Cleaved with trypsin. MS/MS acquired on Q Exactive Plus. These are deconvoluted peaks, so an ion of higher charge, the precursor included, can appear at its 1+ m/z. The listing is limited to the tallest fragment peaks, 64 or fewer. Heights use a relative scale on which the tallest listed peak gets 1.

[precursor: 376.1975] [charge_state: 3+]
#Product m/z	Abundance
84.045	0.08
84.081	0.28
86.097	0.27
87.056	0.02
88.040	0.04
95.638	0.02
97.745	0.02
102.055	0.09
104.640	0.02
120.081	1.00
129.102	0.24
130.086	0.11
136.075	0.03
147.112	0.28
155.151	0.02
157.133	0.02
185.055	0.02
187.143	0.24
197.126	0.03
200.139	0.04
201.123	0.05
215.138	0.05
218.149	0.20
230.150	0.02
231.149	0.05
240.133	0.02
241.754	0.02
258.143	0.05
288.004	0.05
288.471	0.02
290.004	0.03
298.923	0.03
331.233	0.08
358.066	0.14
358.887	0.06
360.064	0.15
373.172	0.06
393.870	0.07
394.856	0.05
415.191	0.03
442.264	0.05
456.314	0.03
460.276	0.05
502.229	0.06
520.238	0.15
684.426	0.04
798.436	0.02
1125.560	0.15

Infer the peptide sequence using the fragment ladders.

The precursor, m/z 376.1975 with charge state 3+, has neutral mass 1125.571 Da.

From the C-terminus, the y series, with water plus one proton (19.018) as its origin:
y1 147.112: +128.094 = K
y2 218.149: +71.037 = A
y3 331.233: +113.084 = L/I
y4 460.276: +129.043 = E
Taking the last y ion from MH+ leaves 666.30 = a gap, not read here

b series, read from the N-terminus, beginning at a proton (1.007):
b2 258.143: +257.136 = possibly A + W, or E + K, or R + T
b3 373.172: +115.029 = D
b4 520.238: +147.066 = F

Across the two ladders, b 520.238 to the complement of y 460.276: 147.07 = F

These singly charged ions give only part of the sequence: [257.136 Da]DFFELAK. L is written for L/I.

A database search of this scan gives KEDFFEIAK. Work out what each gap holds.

- KE: calculated 257.138, observed 257.136
The peptide's calculated mass is 1125.571 Da.

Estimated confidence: 99%
Fragment annotation: Imm-E-H2O (84.045) | Imm-K-NH3 (84.081) | Imm-L/I (86.097) | Imm-D (88.040) | Imm-E (102.055) | Imm-F (120.081) | y_1-H2O (129.102) | y_1-NH3 (130.086) | y_1 (147.112) | y_2-H2O (200.139) | y_2-NH3 (201.123) | y_2 (218.149) | a_2 (230.150) | b_2-H2O (240.133) | b_2 (258.143) | y_3 (331.233) | b_3 (373.172) | y_4-H2O (442.264) | y_4 (460.276) | b_4-H2O (502.229) | b_4 (520.238)